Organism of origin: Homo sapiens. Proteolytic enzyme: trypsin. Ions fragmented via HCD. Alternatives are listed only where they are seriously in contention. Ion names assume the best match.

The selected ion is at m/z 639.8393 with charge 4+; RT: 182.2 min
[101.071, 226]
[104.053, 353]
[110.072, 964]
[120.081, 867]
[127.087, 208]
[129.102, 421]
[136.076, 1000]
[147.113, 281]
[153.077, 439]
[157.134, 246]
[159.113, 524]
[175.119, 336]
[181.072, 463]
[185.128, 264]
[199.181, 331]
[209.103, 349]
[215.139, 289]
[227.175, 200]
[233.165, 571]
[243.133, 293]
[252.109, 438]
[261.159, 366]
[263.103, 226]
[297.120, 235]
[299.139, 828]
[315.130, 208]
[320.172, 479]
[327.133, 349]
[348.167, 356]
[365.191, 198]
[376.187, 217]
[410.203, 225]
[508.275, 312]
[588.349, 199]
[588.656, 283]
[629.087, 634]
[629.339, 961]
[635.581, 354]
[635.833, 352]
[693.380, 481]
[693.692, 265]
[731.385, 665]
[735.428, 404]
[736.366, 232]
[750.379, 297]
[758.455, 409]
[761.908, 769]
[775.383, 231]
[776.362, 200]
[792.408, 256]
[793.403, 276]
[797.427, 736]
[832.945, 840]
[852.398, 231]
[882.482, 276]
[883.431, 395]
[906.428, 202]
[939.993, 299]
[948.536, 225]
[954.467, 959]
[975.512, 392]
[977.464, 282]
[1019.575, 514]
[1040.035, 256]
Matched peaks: y1 +R = 175.119; y5 = 588.349; y7 +GI = 758.455; y12++ = 693.380; y13++ +H = 761.908; y13+++ = 508.275; y14++ +A = 797.427; y15++ +A = 832.945; y16++ +V = 882.482; y16+++ = 588.656; y17++ +D = 939.993; y18++ +A = 975.512; y19++ +E = 1040.035; y19+++ = 693.692; y20+++ +L = 731.385; b1 +[+43.0058]-H = 181.072; b2 +A = 252.109; b3 +L = 365.191; a1 = 153.077; prec-NH3++++ = 635.581; int(AL-CO) = 157.134; int(AL) = 185.128; int(LL-CO) = 199.181; int(AH) = 209.103; int(IT) = 215.139; int(LL) = 227.175; int(LE) = 243.133; Q immonium = 101.071; H immonium = 110.072; prec-NH3++++ iso1 = 635.833
Top candidate: [+43.0058]-HALLEADVAAHQDRIDGITIQAR (prob. 99%)
Modifications: carbamylation on the N-terminus
Explained intensity: 46%
Bonds covered: 14 of 22
Residues the ladder does not order: Q12-D16, G17-I18, T19-A22